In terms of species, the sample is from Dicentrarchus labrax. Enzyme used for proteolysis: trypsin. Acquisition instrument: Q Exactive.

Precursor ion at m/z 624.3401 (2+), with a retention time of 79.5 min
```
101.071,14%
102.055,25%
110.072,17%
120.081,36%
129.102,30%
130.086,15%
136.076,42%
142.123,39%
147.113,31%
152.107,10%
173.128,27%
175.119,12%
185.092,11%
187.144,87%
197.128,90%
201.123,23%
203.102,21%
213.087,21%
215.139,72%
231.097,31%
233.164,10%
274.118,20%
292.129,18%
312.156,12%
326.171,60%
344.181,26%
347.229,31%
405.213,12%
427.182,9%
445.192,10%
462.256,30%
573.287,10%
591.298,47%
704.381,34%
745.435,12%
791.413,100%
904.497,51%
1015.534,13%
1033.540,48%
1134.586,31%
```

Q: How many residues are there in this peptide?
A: Number of residues: 11.

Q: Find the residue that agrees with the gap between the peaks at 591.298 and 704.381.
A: Subtraction gives 113.083, which matches the residue mass of leucine or isoleucine (L/I) (113.084).

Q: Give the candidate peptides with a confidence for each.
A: ITELSIEDSIK, probability 0.99

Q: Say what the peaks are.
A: y1 (147.11); y3 (347.23); y4 (462.26); y5 (591.30); y6 (704.38); y7 (791.41); y8 (904.50); y9 (1033.54); y10 (1134.59); b2 (215.14); b3 (344.18); y1-H2O (129.10); y1-NH3 (130.09); y5-H2O (573.29); y9-H2O (1015.53); b2-H2O (197.13); b3-H2O (326.17); a2 (187.14); internal-LS-CO (173.13); internal-LS (201.12); internal-TE-CO (203.10); internal-TE-H2O (213.09); internal-TE (231.10); internal-SIED (445.19); immonium E (102.06)